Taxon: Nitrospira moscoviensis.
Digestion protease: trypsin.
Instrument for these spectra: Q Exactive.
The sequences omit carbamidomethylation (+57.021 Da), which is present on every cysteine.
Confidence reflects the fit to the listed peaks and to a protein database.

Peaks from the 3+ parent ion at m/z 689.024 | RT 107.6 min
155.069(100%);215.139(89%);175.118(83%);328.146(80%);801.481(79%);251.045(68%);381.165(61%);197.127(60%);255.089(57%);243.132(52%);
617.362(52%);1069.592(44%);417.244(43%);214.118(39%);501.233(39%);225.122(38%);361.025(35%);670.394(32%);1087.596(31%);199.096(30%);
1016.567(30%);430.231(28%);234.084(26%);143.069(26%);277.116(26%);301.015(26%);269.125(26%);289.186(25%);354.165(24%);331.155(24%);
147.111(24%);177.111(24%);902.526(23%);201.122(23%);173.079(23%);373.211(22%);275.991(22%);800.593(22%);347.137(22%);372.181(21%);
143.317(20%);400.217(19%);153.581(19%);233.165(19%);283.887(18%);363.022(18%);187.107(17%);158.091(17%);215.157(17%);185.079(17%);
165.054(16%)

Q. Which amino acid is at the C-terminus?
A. Arginine (R).

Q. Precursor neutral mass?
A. First m/z − 1.00728, then × 3: 2064.050 Da.

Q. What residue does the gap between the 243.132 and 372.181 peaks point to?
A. The gap is 129.049, which matches glutamate (E), residue mass 129.043.

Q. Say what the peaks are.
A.
ion	m/z
y1 +R	175.118
y3 +LE	417.244
y5 +TV	617.362
y7 +IA	801.481
y8 +T	902.526
y9 +N	1016.567
y10 +A	1087.596
b2 +EL	243.132
b3 +E	372.181
y1-NH3	158.091
y3-NH3	400.217
y6-H2O	670.394
y10-H2O	1069.592
b2-H2O	225.122
b3-H2O	354.165
b4-H2O	501.233
a2	215.139
internal SV	187.107
internal TV	201.122
internal EF	277.116
internal CSV	347.137

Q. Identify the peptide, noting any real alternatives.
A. ELEFLCSVANTIATVLER (confidence 99%)

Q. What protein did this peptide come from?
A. histidine kinase (NITMOv2_3002, A0A0K2GFP7), residues 291 to 308.